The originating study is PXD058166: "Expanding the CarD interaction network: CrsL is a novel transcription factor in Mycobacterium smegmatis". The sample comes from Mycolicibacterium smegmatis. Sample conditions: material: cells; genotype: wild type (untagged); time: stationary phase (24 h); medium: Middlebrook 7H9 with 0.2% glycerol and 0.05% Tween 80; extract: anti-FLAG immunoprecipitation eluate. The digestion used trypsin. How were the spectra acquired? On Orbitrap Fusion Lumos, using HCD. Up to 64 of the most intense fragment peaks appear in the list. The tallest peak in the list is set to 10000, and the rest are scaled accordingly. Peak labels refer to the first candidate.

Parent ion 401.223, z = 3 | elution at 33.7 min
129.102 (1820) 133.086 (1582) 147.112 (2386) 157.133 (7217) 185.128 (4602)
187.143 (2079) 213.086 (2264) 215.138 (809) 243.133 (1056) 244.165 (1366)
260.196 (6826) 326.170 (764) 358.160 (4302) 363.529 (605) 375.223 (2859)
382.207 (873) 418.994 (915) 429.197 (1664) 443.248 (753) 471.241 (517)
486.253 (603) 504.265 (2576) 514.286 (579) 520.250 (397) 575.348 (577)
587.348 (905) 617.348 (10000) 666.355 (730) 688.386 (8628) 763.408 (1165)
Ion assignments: 147.112 = y1, 129.102 = y1-H2O, 244.165 = y2, 763.408 = y7, 382.207 = y7^2, 326.170 = b3, 666.355 = y6, 363.529 = y10^3
Peptide candidates:
  LPDIPGIDHPK (very likely)
Calculated monoisotopic mass: 1200.6503 Da | Observed mass: 1200.647 Da | Stretches of unproven order: P2-D3, G6-H9
Likely also present: LALEDLK, 2+, precursor 401.24. Ions: 185.128 = b2, 260.196 = y2, 375.223 = y3, 504.265 = y4, 617.348 = y5, 688.386 = y6